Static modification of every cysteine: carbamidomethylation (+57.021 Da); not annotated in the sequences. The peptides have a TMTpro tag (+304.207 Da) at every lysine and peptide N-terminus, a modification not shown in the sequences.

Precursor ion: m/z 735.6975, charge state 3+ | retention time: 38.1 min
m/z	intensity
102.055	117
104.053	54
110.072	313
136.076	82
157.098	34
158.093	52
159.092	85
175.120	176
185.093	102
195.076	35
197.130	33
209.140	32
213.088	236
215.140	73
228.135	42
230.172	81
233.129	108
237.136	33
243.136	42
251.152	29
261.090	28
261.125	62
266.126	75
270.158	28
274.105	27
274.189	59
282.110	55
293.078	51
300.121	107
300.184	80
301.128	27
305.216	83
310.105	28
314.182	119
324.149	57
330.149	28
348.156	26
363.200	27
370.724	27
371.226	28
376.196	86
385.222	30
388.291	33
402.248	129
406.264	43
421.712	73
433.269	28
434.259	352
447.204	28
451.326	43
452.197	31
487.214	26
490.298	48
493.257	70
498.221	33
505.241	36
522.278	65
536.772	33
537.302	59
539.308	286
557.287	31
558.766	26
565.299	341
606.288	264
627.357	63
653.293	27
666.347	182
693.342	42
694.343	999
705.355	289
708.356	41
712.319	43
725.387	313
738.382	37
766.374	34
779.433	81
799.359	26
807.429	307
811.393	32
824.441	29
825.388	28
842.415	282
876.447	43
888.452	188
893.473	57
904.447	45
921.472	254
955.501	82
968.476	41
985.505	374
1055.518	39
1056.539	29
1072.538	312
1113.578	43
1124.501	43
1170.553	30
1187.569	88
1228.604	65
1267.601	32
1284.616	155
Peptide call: EMELNPDSPYWHQVR
Conf.: 99%
Formula: C92[13C]7H146N24[15N]2O29S
Theoretical neutral mass: 2204.0645 Da
Mass error: +2.8 ppm
Share of listed intensity explained: 74%
Cleavages seen: 14 of 14
Protein: Putative phospholipase B-like 2 (Plbd2, Q3TCN2)
Order not shown by the fragments: none
Ions assigned:
Imm-E 102.055
Imm-M 104.053
Imm-H 110.072
Imm-Y 136.076
internal SP-28 157.098
y1-17 158.093
Imm-W 159.092
y1 175.120
internal SP 185.093
internal PD 213.088
internal EL-28 215.140
internal LN 228.135
internal PY-28 233.129
internal EL 243.136
internal ME 261.090
internal PY 261.125
internal HQ 266.126
y4(2+) 270.158
y2 274.189
internal PDS-18 282.110
internal PDS 300.121
whole tag 305.216
internal WH 324.149
internal SPY-18 330.149
internal SPY 348.156
y5(2+) 363.200
y3-17 385.222
y3 402.248
a1 406.264
b1 434.259
internal PYW 447.204
internal YWH 487.214
y7(2+) 493.257
y4-17 522.278
y8(2+) 536.772
a2 537.302
y4 539.308
b2 565.299
a3 666.347
b3 694.343
y5-17 708.356
internal PYWHQ 712.319
y5 725.387
a4 779.433
b4 807.429
internal PYWHQV 811.393
y6 888.452
a5 893.473
b5-17 904.447
b5 921.472
y7-17 968.476
y7 985.505
y8-17 1055.518
y8 1072.538
y9 1187.569
y10-17 1267.601
y10 1284.616

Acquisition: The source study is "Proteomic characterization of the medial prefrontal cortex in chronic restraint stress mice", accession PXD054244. This sample is of Mus musculus origin. Sample details: material: medial prefrontal cortex. The protein sample was treated with trypsin for digestion. Acquisition instrument: Orbitrap Fusion Lumos.